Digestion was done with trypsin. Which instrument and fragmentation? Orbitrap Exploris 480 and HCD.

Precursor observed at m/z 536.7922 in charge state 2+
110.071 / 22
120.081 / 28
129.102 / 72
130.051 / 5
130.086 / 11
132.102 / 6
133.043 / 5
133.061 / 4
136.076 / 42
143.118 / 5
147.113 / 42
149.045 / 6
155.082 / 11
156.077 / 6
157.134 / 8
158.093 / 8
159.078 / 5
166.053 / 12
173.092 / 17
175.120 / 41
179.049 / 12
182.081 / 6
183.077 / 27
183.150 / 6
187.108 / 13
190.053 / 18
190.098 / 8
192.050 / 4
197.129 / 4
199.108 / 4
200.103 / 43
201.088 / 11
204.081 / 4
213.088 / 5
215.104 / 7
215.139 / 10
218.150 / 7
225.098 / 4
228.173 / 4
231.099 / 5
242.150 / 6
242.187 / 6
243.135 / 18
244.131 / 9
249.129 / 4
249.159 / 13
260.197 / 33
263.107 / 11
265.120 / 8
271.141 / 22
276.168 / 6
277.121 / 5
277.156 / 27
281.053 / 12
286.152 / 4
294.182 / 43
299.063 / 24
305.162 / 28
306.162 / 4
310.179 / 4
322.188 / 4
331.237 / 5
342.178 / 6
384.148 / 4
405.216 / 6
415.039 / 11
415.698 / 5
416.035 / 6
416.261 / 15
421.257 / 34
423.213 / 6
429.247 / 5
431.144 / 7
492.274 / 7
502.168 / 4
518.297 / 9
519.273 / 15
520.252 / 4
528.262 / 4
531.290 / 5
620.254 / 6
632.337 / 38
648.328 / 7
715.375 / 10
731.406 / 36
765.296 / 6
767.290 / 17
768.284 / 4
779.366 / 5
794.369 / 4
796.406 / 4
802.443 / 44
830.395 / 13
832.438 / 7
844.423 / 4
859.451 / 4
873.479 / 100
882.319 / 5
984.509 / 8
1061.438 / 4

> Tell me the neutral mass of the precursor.
M = (m/z − 1.00728) × 2 = 1071.570 Da.

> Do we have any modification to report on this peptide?
No, none.

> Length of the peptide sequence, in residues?
It contains 10 residues.

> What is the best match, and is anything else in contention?
AQAAVTDIQR, probability 99%

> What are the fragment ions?
873.479 is y8, 802.443 is y7, 200.103 is b2, 175.120 is y1, 632.337 is y5, 731.406 is y6, 183.077 is b2-17, 271.141 is b3, 416.261 is y3, 158.093 is y1-17, 984.509 is y9-17, 242.150 is int(AAV), 342.178 is b4, 531.290 is y4, 286.152 is y2-17

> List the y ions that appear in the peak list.
y1, y3, y4, y5, y6, y7 and y8.

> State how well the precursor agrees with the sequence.
Against the calculated m/z of 536.7909, the error is +2.4 ppm.